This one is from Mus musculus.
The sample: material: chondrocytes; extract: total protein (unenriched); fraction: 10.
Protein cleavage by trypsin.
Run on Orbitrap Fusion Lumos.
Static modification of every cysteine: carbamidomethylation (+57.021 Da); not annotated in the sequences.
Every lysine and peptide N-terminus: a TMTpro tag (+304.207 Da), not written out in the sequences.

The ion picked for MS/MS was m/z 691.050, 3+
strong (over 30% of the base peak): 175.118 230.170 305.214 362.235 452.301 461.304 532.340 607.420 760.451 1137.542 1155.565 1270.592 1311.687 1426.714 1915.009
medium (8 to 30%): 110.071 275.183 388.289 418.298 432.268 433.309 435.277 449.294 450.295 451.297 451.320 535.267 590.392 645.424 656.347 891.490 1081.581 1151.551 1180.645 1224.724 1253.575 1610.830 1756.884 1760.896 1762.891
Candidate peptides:
  GVAIN[Deamidated]MVTEEDKR (very strong, 99%)
Formula: C76[13C]14H153N19[15N]4O29S
Calculated monoisotopic mass: 2070.1276 Da
Bond coverage: 9 of 12
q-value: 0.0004
Protein's organism: Mus musculus
Precursor neutral mass: 2070.128 Da
Peak labels: 175.118 -> y1, 305.214 -> intact tag, 362.235 -> b1, 433.309 -> a2, 461.304 -> b2, 532.340 -> b3, 590.392 -> y2-NH3, 607.420 -> y2, 645.424 -> b4, 656.347 -> y8^2+, 760.451 -> b5, 891.490 -> b6, 1081.581 -> y6, 1180.645 -> y7, 1311.687 -> y8, 1426.714 -> y9, 1610.830 -> y11